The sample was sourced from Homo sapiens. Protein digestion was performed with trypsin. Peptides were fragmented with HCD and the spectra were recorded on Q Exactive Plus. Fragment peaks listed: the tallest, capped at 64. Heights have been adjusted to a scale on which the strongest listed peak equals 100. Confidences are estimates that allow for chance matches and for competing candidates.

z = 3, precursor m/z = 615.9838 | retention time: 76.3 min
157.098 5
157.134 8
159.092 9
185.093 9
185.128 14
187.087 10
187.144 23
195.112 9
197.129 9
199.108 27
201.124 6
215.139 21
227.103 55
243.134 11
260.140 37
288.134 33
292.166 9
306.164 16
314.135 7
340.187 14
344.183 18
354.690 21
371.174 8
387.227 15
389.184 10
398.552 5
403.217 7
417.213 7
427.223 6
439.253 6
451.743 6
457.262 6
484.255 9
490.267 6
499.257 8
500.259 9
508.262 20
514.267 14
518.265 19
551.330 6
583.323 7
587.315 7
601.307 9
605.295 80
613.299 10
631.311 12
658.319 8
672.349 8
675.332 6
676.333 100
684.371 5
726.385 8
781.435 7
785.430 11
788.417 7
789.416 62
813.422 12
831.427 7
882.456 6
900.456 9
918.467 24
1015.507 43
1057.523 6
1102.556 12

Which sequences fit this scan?
  TWTLELSPELASMTTR(+10) - 99%

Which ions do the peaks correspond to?
157.098: internal-SP-CO, 159.092: imm(W), 185.093: internal-SP, 185.128: y(1), 187.144: internal-TL-CO, 197.129: internal-TL-H2O, 199.108: internal-PE-CO, 201.124: internal-LS, 215.139: internal-TL, 227.103: internal-PE, 243.134: internal-LE, 260.140: a(2), 288.134: b(2), 314.135: internal-SPE, 340.187: internal-PEL, 344.183: internal-TLE, 371.174: b(3)-H2O, 387.227: y(3), 389.184: b(3), 427.223: internal-ELSP, 484.255: b(4)-H2O, 499.257: y(9)-H2O++, 500.259: y(4)-H2O, 508.262: y(9)++, 518.265: y(4), 605.295: y(5), 613.299: b(5)-H2O, 631.311: b(5), 658.319: y(6)-H2O, 676.333: y(6), 726.385: b(6)-H2O, 789.416: y(7), 813.422: b(7)-H2O, 831.427: b(7), 900.456: y(8)-H2O, 918.467: y(8), 1015.507: y(9), 1057.523: b(9), 1102.556: y(10)

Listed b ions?
b2, b3, b5, b7 and b9.

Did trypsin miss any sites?
Zero missed sites.